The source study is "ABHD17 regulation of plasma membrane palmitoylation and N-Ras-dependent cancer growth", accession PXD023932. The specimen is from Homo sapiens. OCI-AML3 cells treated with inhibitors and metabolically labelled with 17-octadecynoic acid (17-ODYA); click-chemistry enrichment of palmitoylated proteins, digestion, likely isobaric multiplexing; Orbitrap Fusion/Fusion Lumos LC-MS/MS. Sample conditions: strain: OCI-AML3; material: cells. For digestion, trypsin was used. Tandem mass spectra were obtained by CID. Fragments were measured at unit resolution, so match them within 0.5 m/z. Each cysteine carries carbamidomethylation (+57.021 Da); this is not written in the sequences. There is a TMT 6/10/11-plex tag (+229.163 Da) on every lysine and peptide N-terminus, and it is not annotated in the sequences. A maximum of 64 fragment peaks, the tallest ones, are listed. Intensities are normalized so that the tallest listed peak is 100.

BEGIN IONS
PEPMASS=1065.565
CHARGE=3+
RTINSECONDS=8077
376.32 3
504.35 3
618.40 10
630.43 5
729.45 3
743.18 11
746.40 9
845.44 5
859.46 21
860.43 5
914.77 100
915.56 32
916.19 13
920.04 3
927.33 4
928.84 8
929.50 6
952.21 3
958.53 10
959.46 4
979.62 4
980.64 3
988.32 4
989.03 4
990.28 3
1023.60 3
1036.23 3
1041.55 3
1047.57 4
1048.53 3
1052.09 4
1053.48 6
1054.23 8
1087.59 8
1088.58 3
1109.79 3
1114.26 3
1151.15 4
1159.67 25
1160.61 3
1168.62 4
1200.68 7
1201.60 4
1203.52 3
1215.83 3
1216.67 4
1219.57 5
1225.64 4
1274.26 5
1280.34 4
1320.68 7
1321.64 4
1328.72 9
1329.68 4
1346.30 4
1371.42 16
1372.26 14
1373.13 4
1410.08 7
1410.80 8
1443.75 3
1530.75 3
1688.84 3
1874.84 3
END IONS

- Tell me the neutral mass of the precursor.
  Applying (m/z − 1.00728) × 3 yields 3193.673 Da.

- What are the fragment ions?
  376.32 (y1 +K); 504.35 (y2 +Q); 618.40 (y3 +N); 746.40 (y4 +Q); 859.46 (y5 +L); 1219.57 (y8 +CTV); 1320.68 (y9 +T); 630.43 (b4); 845.44 (b6 +SQ); 1087.59 (b8 +LE); 1200.68 (b9 +L); 1328.72 (b10 +Q); 1443.75 (b11 +D); 1530.75 (b12 +S); 1688.84 (b14 +GT); 1874.84 (b15 +W); 1168.62 (b19++); 1346.30 (b22++ +LQN); 1410.08 (b23++ +Q); 729.45 (y4-NH3); 1041.55 (y7-H2O); 928.84 (b15-H2O++); 979.62 (b16-H2O++); 1159.67 (b19-H2O++); 958.53 (y6 or b7); 860.43 (y5 isotope); 1088.58 (b8 isotope); 1321.64 (y9 isotope); 1329.68 (b10 isotope)

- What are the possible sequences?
    TLSVSQLELQDSGTWTCTVLQNQK (very high, 99%)